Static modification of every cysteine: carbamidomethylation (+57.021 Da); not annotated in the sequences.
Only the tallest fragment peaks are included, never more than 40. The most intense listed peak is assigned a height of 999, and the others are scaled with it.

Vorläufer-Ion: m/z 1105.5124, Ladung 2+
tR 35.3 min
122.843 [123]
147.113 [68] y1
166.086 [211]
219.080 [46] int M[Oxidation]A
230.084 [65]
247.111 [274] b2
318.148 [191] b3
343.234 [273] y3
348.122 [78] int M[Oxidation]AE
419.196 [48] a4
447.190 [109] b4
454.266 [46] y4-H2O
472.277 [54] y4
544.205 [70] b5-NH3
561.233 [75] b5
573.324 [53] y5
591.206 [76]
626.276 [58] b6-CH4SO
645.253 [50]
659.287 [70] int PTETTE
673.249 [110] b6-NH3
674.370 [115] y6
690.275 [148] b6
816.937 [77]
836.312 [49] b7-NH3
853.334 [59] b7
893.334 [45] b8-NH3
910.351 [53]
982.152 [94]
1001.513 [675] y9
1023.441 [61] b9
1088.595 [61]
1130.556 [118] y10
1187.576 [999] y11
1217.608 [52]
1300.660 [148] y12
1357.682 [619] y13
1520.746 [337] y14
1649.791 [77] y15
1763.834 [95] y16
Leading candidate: VM[Oxidation]AENEYGIGEPTETTEPVK, probability 0.99
Modified residues: oxidation on M2
Formula: C94H148N22O37S
Calculated mass: 2209.0096 Da
Share of listed intensity explained: 86%
Bonds covered: 15 of 19
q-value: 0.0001
Protein match: Titin (TTN, Q8WZ42)
Position in protein: 21868-21887
Species: Homo sapiens
Precursor neutral mass: 2209.010 Da
Residues the ladder does not order: V1-M2, P12-E14, P18-V19

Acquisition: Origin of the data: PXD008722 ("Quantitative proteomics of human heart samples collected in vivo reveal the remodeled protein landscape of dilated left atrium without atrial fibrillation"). This one is from Homo sapiens. Sample conditions: material: right atrium biopsy; clinical group: mitral valve regurgitation; fraction: 2. Digestion protease: trypsin. Fragmentation: HCD; instrument: Q Exactive.